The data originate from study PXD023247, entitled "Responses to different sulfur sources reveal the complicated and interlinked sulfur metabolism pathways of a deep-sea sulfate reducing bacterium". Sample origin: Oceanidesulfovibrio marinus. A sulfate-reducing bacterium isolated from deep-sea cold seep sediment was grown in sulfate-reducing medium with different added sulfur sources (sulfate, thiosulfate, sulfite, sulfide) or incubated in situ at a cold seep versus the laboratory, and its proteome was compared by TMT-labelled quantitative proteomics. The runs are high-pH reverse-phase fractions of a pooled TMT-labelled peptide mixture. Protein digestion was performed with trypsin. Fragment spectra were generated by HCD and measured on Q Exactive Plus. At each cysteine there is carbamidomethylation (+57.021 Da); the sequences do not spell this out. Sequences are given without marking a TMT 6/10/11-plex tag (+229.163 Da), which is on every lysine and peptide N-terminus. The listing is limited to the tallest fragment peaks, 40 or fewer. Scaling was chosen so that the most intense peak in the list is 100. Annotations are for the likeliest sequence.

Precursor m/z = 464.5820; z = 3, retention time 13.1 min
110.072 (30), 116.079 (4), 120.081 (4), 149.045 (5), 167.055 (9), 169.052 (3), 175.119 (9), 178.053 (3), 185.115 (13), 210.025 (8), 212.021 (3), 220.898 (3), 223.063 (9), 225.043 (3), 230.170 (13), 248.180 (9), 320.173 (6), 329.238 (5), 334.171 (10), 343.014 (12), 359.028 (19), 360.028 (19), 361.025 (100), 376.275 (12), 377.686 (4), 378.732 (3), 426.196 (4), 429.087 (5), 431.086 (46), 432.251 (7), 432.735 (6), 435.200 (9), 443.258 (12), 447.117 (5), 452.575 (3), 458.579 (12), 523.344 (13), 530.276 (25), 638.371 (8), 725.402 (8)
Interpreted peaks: y1+ 376.275; y2+ 523.344; y3+ 638.371; y4+ 725.402; b3+ 530.276; b4++ 334.171; b5++ 377.686; b6++ 435.200; b6-H2O++ 426.196; precursor-H2O+++ 458.579; imm(H) 110.072; imm(F) 120.081; whole tag 230.170
Proposed peptides:
- NADHSDFK - 0.99
Formula: C55[13C]8H96N14[15N]2O19
Calculated monoisotopic mass: 1390.7247 Da
Matched intensity: 31%
Backbone bonds with an ion: 5 of 7
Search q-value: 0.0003
Precursor neutral mass: 1390.724 Da
Peptide ends: one end was not made by the enzyme
Residues the ladder does not order: N1-D3